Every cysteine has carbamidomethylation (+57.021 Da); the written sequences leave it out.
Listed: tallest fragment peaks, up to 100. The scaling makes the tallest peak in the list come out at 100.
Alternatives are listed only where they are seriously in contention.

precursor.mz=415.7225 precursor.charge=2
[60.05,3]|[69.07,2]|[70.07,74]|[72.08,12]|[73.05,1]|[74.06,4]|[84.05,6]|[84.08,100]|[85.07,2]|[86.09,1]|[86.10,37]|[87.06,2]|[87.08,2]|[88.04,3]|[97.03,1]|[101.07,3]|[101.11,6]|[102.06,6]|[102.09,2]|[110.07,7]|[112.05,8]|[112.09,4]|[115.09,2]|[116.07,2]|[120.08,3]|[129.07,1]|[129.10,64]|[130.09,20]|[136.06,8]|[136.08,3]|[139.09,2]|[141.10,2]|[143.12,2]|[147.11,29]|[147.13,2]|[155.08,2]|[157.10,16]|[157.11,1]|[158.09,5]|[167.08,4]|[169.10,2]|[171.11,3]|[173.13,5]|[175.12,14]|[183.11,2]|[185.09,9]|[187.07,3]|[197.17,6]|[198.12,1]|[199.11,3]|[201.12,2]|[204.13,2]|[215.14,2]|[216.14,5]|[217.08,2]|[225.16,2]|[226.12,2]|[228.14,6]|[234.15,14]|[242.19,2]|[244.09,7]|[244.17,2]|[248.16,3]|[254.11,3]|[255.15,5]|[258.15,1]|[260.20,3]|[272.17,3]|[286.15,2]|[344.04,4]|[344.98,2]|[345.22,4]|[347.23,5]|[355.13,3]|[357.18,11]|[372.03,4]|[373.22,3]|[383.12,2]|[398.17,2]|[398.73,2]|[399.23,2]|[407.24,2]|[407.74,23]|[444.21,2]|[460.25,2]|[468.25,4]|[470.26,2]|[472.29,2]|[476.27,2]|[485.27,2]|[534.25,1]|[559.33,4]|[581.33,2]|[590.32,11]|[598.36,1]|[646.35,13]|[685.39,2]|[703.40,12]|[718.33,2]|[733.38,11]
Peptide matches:
  PSSSVTPR (prob. 0.98)
Theoretical neutral mass: 829.4294 Da
Cleavages seen: 7 of 7
From protein: Zinc finger CCCH domain-containing protein 7A (ZC3H7A, Q8IWR0)
Species: Homo sapiens
Observed mass: 829.430 Da
Peak identities:
- y1, 175.12
- y2, 272.17
- y3, 373.22
- y4, 472.29
- y5, 559.33
- y6, 646.35
- y7, 733.38
- b2, 185.09
- y1-NH3, 158.09
- y2-NH3, 255.15
- y4-NH3(2+), 228.14
- b2-H2O, 167.08
- b3-H2O, 254.11
- a2, 157.10
- Imm-S, 60.05
- Imm-P, 70.07
- Imm-V, 72.08
- Imm-T, 74.06
- Imm-R-NH3, 112.09

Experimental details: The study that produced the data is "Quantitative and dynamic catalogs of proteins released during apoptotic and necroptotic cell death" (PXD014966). Derived from Homo sapiens. Sample details: treatment: vehicle (DMSO); time: 7 h; method: label-free. Proteins were proteolysed with trypsin. Fragmentation technique: HCD.